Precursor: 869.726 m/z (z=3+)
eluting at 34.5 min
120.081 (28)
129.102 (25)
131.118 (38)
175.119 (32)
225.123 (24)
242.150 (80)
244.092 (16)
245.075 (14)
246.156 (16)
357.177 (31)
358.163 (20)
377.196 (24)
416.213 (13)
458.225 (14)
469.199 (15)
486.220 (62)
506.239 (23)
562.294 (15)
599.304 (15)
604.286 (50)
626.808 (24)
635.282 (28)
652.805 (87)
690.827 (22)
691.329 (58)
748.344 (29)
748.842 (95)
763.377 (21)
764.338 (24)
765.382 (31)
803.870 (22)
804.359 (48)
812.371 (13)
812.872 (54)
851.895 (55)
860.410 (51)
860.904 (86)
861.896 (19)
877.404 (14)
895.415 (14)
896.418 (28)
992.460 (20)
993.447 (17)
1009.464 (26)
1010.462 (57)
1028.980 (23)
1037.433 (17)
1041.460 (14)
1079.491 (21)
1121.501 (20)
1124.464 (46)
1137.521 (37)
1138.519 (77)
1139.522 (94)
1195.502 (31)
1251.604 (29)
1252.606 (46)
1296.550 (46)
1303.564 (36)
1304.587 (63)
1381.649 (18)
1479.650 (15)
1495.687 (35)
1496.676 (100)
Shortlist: {"KQYDAYGSAGFDPGASGSQHSYWK": "90%"}
PTMs: none
Chemical formula: C117H159N31O38
Theoretical neutral mass: 2606.1462 Da
Bond coverage: 6 of 23
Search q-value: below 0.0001
Source protein: DnaJ homolog subfamily A member 3, mitochondrial (DNAJA3, Q96EY1)
Location: 152-175
Species: Homo sapiens
Precursor neutral mass: 2606.156 Da
Order not fixed by the main ion series: K1-A9, F11-D12, G14-A15, G17-K24
What each peak is:
120.081,b2-H2O^2
129.102,y1-H2O
604.286,y11^2
652.805,y12^2
812.371,y15^2
992.460,y8
1041.460,b10
1079.491,y9
1303.564,b12
1304.587,y12

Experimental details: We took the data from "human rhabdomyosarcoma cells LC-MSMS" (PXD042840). The sample analysed here came from Homo sapiens. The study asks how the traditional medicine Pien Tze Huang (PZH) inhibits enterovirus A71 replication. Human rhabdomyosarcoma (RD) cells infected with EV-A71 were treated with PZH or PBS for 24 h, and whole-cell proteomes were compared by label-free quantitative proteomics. The sample: strain: RD cell line; EV-A71 strain H; material: cells; medium: DMEM with 2% FBS; treatment: EV-A71 infection + vehicle (PBS); dose: MOI 0.01; time: 24 h. Protein digestion was performed with trypsin. The mass spectrometer used was Q Exactive HF, with HCD as the fragmentation method.